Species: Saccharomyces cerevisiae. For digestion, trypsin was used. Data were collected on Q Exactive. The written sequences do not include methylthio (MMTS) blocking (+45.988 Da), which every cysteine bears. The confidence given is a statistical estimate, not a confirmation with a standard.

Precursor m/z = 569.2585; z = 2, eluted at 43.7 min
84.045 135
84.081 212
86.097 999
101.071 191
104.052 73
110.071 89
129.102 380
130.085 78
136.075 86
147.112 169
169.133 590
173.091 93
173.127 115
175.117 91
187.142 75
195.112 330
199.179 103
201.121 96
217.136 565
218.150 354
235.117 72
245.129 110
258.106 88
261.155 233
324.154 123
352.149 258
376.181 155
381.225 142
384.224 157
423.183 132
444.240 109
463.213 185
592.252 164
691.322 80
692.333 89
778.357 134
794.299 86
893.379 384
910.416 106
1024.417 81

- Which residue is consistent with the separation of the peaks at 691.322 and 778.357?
  The gap comes to 87.035. The residue that fits is serine (S), residue mass 87.032.

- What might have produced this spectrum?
  LMDSVESN[+0.9840]GGK
ID confidence: 99%

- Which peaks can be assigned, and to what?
  - imm L/I, 86.097
- a2, 217.136
- y9, 893.379
- y1-H2O, 129.102
- y3, 261.155
- imm K-NH3, 84.081
- y5, 463.213
- y1, 147.112
- y6, 592.252
- y4, 376.181
- imm E-H2O, 84.045
- y8, 778.357
- b2, 245.129
- y10, 1024.417
- y7, 691.322
- y1-NH3, 130.085
- imm M, 104.052

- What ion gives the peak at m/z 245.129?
  It is b2 at m/z 245.129: the first 2 residues (LM), charge 1+.

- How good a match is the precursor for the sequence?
  Calc. m/z 569.2583, error +0.4 ppm.

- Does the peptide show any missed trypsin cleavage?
  No missed cleavages.